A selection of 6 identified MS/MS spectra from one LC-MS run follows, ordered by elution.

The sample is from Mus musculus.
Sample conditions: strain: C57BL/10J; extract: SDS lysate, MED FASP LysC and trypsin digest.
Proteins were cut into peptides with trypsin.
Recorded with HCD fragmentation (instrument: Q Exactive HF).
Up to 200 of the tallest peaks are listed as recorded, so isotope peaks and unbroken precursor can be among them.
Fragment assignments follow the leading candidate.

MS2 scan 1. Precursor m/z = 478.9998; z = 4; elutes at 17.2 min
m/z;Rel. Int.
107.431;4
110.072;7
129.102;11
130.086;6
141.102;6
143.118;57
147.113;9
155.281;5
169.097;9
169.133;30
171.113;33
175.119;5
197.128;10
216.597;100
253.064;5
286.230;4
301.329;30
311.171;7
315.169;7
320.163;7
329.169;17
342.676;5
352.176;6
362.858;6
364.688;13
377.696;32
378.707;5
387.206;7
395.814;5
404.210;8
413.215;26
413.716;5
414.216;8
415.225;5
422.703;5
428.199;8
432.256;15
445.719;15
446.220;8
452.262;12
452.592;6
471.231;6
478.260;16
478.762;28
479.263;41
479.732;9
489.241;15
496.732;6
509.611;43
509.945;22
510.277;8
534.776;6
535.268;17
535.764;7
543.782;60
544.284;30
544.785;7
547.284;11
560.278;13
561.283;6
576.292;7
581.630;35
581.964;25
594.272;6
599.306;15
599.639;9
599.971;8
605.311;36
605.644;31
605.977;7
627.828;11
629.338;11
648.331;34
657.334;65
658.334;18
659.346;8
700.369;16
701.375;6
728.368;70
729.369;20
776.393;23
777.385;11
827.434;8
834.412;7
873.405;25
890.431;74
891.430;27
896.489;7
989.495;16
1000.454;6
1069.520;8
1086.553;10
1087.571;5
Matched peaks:
* 147.113 = y1 +K
* 432.256 = y3 +RE
* 547.284 = y4 +D
* 648.331 = y5 +T
* 776.393 = y6 +Q
* 890.431 = y7 +N
* 445.719 = y7(2+)
* 989.495 = y8 +V
* 1086.553 = y9 +P
* 543.782 = y9(2+)
* 362.858 = y9(3+)
* 627.828 = y11(2+) +PA
* 581.630 = y16(3+)
* 605.311 = y17(3+) +A
* 171.113 = b2 +VA
* 315.169 = b4 +SG
* 659.346 = b7 +RST
* 378.707 = b8(2+) +P
* 827.434 = b9 +A
* 129.102 = y1-H2O
* 130.086 = y1-NH3
* 415.225 = y3-NH3
* 873.405 = y7-NH3
* 1069.520 = y9-NH3
* 534.776 = y9-H2O(2+)
* 535.268 = y9-NH3(2+)
* 143.118 = a2
* 141.102 = int. PA-CO
* 169.097 = int. PA
* 169.133 = int. PV-CO
* 197.128 = int. PV
* 311.171 = int. PVN
* 479.263 = int. PAPVN
* 446.220 = y7(2+) M+1
* 544.284 = y9(2+) M+1
* 544.785 = y9(2+) M+2
* 581.964 = y16(3+) M+1
* 605.644 = y17(3+) M+1
* 605.977 = y17(3+) M+2
* 891.430 = y7 M+1
Proposed sequence: VASGRSTPAPVNQTDREK 0.99

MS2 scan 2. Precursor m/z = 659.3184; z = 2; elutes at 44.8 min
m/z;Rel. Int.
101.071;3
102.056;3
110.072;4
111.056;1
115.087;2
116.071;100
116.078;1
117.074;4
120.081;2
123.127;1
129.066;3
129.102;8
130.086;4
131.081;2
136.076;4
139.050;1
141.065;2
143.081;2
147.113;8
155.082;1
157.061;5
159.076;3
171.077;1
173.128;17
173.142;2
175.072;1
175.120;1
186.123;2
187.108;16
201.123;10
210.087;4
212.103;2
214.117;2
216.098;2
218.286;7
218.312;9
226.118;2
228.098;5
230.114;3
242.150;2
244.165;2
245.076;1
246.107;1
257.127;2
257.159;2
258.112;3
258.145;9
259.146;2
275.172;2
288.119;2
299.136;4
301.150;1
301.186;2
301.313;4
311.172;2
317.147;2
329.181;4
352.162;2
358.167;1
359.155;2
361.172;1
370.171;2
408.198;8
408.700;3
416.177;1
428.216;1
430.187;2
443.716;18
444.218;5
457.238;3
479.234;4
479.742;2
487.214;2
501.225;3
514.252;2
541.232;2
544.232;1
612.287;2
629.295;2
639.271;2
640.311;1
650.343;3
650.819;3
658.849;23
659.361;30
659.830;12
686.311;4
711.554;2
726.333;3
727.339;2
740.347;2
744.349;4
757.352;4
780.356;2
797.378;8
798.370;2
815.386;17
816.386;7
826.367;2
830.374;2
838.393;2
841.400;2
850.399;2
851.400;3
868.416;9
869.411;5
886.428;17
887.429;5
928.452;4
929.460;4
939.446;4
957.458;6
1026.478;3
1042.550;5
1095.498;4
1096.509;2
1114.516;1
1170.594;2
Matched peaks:
* 116.071 = y1 +P
* 187.108 = y2 +A
* 361.172 = y4 +SS
* 201.123 = b2 +SL
* 258.145 = b3 +G
* 329.181 = b4 +A
* 457.238 = b5 +Q
* 744.349 = b8 +TGE
* 815.386 = b9 +A
* 886.428 = b10 +A
* 957.458 = b11 +A
* 311.172 = b4-H2O
* 726.333 = b8-H2O
* 797.378 = b9-H2O
* 798.370 = b9-NH3
* 868.416 = b10-H2O
* 939.446 = b11-H2O
* 1026.478 = b12-H2O
* 1114.516 = b13-NH3
* 173.128 = a2
* 301.186 = a4
* 115.087 = int. AA-CO
* 129.066 = int. GA
* 131.081 = int. TG-CO
* 141.065 = int. TG-H2O
* 143.081 = int. AA
* 157.061 = int. SS-H2O
* 159.076 = int. TG
* 175.072 = int. SS
* 212.103 = int. QT-H2O
* 214.117 = int. AAA
* 228.098 = int. ASS-H2O
* 230.114 = int. QT
* 242.150 = int. LGA
* 246.107 = int. ASS
* 288.119 = int. TGE
* 301.150 = int. AQT
* 317.147 = int. AASS
* 359.155 = int. TGEA
* 416.177 = int. QTGE
* 101.071 = imm Q
* 102.056 = imm E
* 117.074 = y1 M+1
* 259.146 = b3 M+1
* 727.339 = b8-H2O M+1
* 816.386 = b9 M+1
* 887.429 = b10 M+1
Proposed sequence: SLGAQTGEAAASSAP 0.99

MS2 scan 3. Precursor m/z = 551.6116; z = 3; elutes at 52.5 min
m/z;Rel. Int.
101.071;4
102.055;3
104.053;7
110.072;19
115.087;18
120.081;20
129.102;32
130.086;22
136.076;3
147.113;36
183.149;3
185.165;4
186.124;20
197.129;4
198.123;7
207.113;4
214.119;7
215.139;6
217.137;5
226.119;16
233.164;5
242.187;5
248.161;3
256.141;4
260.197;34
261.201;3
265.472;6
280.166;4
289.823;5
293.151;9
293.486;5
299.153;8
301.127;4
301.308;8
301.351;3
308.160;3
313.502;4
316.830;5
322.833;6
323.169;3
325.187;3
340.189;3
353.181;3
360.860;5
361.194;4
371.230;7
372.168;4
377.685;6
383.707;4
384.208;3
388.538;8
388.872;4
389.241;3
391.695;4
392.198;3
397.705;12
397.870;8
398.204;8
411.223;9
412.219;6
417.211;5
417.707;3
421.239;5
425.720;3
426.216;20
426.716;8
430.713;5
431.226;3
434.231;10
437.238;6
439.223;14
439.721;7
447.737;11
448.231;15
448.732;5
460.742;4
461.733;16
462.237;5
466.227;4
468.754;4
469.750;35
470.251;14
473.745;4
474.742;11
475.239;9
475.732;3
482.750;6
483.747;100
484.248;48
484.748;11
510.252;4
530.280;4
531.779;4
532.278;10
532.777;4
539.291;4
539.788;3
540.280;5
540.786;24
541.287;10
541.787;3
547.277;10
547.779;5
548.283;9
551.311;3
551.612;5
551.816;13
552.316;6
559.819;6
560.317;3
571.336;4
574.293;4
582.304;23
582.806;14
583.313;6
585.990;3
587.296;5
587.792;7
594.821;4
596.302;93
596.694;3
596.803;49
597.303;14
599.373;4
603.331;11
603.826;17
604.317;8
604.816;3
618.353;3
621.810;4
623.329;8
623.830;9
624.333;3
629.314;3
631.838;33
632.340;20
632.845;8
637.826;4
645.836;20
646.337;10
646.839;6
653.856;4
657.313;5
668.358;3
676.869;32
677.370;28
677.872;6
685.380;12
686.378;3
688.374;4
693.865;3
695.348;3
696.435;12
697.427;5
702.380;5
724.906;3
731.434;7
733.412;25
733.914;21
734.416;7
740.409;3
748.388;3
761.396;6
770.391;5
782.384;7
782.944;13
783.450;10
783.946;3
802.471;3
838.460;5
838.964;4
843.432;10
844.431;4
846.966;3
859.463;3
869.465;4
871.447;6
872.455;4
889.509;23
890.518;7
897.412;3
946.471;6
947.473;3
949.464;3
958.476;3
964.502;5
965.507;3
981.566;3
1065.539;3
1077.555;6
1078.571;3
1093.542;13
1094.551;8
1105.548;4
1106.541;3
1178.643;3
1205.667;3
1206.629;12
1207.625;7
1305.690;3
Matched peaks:
* 147.113 = y1 +K
* 248.161 = y2 +T
* 411.223 = y3 +Y
* 695.348 = y5 +FH
* 782.384 = y6 +S
* 391.695 = y6(2+)
* 897.412 = y7 +D
* 761.396 = y13(2+)
* 571.336 = b5
* 685.380 = b6 +N
* 871.447 = b8 +AD
* 958.476 = b9 +S
* 1105.548 = b10 +F
* 621.810 = b11(2+) +H
* 129.102 = y1-H2O
* 130.086 = y1-NH3
* 668.358 = b6-NH3
* 217.137 = a2
* 1077.555 = a10
* 551.612 = p(3+)
* 104.053 = imm M
* 110.072 = imm H
* 120.081 = imm F
* 136.076 = imm Y
* 392.198 = y6(2+) M+1
* 686.378 = b6 M+1
* 872.455 = b8 M+1
Proposed sequence: MLRLGNADSFHYTK 0.90

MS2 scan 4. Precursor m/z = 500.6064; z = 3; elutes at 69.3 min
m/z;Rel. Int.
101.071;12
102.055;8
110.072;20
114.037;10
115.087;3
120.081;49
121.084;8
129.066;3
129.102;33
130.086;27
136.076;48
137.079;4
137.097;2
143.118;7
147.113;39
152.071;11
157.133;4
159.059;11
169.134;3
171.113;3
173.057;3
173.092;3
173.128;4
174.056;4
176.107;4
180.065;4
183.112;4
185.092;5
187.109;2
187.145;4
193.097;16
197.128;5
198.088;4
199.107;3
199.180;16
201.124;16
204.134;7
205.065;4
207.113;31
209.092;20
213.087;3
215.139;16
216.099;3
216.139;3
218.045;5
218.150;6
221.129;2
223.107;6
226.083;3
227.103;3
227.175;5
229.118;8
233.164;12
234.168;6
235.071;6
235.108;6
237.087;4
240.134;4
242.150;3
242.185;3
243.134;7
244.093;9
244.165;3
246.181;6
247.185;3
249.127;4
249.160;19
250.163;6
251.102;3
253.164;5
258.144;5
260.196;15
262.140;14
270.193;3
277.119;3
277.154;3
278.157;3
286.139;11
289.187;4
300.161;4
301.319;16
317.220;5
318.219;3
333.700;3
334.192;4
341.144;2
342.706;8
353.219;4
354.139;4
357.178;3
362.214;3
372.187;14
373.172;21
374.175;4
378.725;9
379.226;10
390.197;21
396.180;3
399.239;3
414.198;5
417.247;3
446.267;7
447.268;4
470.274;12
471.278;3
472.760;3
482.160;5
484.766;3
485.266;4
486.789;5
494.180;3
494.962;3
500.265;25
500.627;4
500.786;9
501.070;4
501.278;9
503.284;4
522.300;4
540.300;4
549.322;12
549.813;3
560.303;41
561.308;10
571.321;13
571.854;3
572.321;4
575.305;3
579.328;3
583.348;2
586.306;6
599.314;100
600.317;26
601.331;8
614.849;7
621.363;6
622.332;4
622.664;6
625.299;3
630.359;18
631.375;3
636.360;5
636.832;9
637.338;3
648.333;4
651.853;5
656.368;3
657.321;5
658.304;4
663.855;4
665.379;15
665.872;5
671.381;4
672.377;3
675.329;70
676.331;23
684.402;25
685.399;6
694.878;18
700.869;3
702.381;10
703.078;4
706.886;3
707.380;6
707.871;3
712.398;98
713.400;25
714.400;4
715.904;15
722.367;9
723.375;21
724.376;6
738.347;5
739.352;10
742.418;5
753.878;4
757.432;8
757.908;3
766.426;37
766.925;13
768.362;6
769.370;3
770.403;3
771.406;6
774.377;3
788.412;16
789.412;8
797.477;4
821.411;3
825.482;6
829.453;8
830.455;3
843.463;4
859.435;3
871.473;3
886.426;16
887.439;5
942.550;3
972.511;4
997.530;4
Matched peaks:
* 147.113 = y1 +K
* 262.140 = y2 +D
* 390.197 = y3 +Q
* 503.284 = y4 +I
* 560.303 = y5 +G
* 675.329 = y6 +D
* 788.412 = y7 +L
* 270.193 = b2 +IR
* 470.274 = b4 +AE
* 599.314 = b5 +E
* 300.161 = b5(2+)
* 712.398 = b6 +L
* 825.482 = b7 +L
* 997.530 = b9 +DG
* 129.102 = y1-H2O
* 130.086 = y1-NH3
* 372.187 = y3-H2O
* 373.172 = y3-NH3
* 657.321 = y6-H2O
* 658.304 = y6-NH3
* 770.403 = y7-H2O
* 253.164 = b2-NH3
* 571.321 = a5
* 684.402 = a6
* 286.139 = int. LDG
* 357.178 = int. IQD
* 414.198 = int. DGIQ
* 101.071 = imm Q
* 102.055 = imm E
* 374.175 = y3-NH3 M+1
* 471.278 = b4 M+1
* 561.308 = y5 M+1
* 572.321 = a5 M+1
* 600.317 = b5 M+1
* 676.331 = y6 M+1
* 685.399 = a6 M+1
* 713.400 = b6 M+1
* 714.400 = b6 M+2
* 789.412 = y7 M+1
Proposed sequence: IRAEELLDGIQDK 0.99

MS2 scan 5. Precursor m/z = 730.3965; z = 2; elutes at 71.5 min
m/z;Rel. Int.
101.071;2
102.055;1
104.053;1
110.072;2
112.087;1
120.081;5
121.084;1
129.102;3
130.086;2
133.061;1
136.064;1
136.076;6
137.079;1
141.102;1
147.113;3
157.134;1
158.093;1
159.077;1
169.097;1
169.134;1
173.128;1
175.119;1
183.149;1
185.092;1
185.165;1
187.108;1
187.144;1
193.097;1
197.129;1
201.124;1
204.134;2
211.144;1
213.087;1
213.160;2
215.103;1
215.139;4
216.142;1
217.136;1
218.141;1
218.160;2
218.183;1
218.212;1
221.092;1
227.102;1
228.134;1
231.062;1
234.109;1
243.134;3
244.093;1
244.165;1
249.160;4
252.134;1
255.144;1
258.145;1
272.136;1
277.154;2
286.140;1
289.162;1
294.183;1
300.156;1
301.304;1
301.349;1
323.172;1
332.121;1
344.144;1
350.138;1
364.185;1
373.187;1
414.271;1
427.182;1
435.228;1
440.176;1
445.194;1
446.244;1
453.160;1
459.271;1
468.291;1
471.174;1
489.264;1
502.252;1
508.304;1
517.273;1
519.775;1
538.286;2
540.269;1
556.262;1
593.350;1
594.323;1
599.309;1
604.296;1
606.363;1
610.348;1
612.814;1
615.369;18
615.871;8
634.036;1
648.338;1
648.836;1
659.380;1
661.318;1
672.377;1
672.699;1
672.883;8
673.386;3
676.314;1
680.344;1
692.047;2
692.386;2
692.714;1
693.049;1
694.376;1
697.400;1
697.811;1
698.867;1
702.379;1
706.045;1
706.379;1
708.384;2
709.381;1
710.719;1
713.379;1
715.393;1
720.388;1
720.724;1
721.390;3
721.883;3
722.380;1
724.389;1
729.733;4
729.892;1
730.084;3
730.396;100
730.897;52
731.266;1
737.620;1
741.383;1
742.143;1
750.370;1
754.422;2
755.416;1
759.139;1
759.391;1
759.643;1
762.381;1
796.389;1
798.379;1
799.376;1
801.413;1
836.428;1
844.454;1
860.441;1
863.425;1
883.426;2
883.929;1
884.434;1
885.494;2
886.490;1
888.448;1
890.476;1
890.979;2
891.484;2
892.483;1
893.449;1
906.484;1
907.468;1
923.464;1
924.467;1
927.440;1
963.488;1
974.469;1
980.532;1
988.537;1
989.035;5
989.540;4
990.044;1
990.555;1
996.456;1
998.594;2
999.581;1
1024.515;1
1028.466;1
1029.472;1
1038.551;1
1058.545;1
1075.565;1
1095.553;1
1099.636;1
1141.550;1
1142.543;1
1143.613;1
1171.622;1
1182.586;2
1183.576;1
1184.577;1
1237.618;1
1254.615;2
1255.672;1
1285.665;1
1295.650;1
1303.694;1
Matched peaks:
* 175.119 = y1 +R
* 289.162 = y3 +GG
* 459.271 = y5 +GL
* 659.380 = y7 +SL
* 508.304 = y10(2+) +LSR
* 615.369 = y12(2+) +LT
* 672.883 = y13(2+) +D
* 231.062 = b2 +DD
* 344.144 = b3 +L
* 445.194 = b4 +T
* 801.413 = b7 +LSR
* 888.448 = b8 +S
* 1058.545 = b10 +LG
* 1171.622 = b11 +L
* 1285.665 = b13 +GG
* 158.093 = y1-NH3
* 272.136 = y3-NH3
* 885.494 = y9-NH3
* 1099.636 = y11-NH3
* 606.363 = y12-H2O(2+)
* 427.182 = b4-H2O
* 540.269 = b5-H2O
* 860.441 = a8
* 721.390 = p-H2O(2+)
* 721.883 = p-NH3(2+)
* 730.396 = p(2+)
* 228.134 = int. GLG
* 258.145 = int. SLG
* 112.087 = imm R-NH3
* 615.871 = y12(2+) M+1
* 673.386 = y13(2+) M+1
* 722.380 = p-NH3(2+) M+1
* 730.897 = p(2+) M+1
* 886.490 = y9-NH3 M+1
Proposed sequence: DDLTLSRSLGLGGR 0.99
Another precursor seems to contribute: RLIQQDHFWAPEEDPATEGGATPVPR (4+, m/z 730.11): y4 468.291, y7 697.400, b6 754.422, b7 891.484, b8 1038.551

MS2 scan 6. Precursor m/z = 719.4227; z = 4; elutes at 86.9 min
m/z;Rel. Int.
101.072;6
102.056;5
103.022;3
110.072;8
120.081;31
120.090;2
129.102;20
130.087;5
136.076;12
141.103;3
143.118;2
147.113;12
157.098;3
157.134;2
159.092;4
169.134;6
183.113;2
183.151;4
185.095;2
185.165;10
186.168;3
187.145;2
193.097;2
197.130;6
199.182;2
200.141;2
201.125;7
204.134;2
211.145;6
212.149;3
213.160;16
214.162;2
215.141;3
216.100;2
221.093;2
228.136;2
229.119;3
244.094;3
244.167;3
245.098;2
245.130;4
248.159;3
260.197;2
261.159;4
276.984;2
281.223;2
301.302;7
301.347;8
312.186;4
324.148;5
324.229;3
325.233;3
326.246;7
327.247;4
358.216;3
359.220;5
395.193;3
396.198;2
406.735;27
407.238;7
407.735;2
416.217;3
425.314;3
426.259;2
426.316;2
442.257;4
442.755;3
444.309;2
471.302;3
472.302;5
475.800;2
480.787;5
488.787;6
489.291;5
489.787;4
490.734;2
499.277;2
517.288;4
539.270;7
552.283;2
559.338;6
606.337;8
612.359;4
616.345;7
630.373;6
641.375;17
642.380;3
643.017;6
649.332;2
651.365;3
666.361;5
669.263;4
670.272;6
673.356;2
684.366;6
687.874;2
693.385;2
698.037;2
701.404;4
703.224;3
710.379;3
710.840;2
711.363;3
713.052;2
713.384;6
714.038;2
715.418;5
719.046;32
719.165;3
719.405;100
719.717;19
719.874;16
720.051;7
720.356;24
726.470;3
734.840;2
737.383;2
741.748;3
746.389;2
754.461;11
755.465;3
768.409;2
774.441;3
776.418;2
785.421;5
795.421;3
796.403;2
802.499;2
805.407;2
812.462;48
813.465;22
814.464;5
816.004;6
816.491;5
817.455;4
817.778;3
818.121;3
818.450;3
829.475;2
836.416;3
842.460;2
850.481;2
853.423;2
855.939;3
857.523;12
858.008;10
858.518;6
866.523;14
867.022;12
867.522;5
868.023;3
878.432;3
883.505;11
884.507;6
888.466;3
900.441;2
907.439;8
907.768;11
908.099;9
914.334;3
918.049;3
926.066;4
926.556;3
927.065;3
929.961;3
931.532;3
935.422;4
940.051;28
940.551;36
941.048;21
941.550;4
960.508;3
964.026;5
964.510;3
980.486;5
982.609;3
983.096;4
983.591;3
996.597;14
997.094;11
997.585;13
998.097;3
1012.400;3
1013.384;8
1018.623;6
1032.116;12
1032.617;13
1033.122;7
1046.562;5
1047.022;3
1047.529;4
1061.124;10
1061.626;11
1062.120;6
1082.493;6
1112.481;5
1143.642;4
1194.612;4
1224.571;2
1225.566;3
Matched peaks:
* 147.113 = y1 +K
* 616.345 = y5
* 715.418 = y6 +V
* 358.216 = y6(2+)
* 812.462 = y7 +P
* 406.735 = y7(2+)
* 883.505 = y8 +A
* 442.257 = y8(2+)
* 996.597 = y9 +L
* 1143.642 = y10 +F
* 1061.124 = y19(2+)
* 641.375 = b6
* 754.461 = b7 +L
* 426.259 = b8(2+) +P
* 475.800 = b9(2+) +V
* 816.004 = b15(2+)
* 866.523 = b16(2+) +T
* 940.051 = b17(2+) +F
* 1032.116 = b19(2+) +LA
* 129.102 = y1-H2O
* 130.087 = y1-NH3
* 248.159 = b5-H2O(2+)
* 312.186 = b6-H2O(2+)
* 857.523 = b16-H2O(2+)
* 858.008 = b16-NH3(2+)
* 931.532 = b17-NH3(2+)
* 726.470 = a7
* 169.134 = int. PV-CO
* 183.113 = int. VT-H2O
* 183.151 = int. LP-CO
* 185.165 = int. VI-CO
* 197.130 = int. PV
* 200.141 = int. QV-CO
* 201.125 = int. VT
* 211.145 = int. LP
* 213.160 = int. VI
* 216.100 = int. SQ
* 228.136 = int. QV
* 261.159 = int. FL
* 416.217 = int. SQVT
* 666.361 = int. PVTRPD
* 101.072 = imm Q
* 120.081 = imm F
* 186.168 = int. VI-CO M+1
* 214.162 = int. VI M+1
* 407.238 = y7(2+) M+1
* 442.755 = y8(2+) M+1
* 642.380 = b6 M+1
* 755.465 = b7 M+1
* 813.465 = y7 M+1
* 814.464 = y7 M+2
* 858.518 = b16-NH3(2+) M+1
* 867.022 = b16(2+) M+1
* 867.522 = b16(2+) M+2
* 868.023 = b16(2+) M+3
* 884.507 = y8 M+1
* 940.551 = b17(2+) M+1
* 941.048 = b17(2+) M+2
* 941.550 = b17(2+) M+3
* 1032.617 = b19(2+) M+1
* 1033.122 = b19(2+) M+2
* 1061.626 = y19(2+) M+1
* 1062.120 = y19(2+) M+2
Proposed sequence: RALATQLPVIPRSQVTFLAPVTRPDK 0.90